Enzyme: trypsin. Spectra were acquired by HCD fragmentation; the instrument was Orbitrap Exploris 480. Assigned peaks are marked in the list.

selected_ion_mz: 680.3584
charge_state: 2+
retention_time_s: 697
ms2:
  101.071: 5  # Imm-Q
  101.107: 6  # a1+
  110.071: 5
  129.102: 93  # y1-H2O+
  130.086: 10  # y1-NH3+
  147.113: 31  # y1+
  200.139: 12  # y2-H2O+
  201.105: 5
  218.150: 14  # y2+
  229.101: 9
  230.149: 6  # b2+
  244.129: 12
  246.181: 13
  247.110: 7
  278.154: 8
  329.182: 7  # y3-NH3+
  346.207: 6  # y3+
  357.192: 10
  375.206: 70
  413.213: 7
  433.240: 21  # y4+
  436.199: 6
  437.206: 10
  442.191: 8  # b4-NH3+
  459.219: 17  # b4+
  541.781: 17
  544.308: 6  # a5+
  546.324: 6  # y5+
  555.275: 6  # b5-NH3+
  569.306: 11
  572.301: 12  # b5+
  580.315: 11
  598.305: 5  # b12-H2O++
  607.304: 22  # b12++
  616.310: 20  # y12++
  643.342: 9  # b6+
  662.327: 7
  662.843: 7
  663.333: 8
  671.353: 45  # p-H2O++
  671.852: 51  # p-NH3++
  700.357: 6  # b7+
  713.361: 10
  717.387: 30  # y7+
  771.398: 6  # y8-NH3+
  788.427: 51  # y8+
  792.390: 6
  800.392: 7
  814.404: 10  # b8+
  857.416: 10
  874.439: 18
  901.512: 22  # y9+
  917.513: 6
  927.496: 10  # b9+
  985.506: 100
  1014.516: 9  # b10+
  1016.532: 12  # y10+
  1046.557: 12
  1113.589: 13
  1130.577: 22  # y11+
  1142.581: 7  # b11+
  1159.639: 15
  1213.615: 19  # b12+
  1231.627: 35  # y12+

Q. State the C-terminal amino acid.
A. Lysine (K)

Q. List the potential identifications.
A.
  KTNDIAGNISQAK (probable, 90%)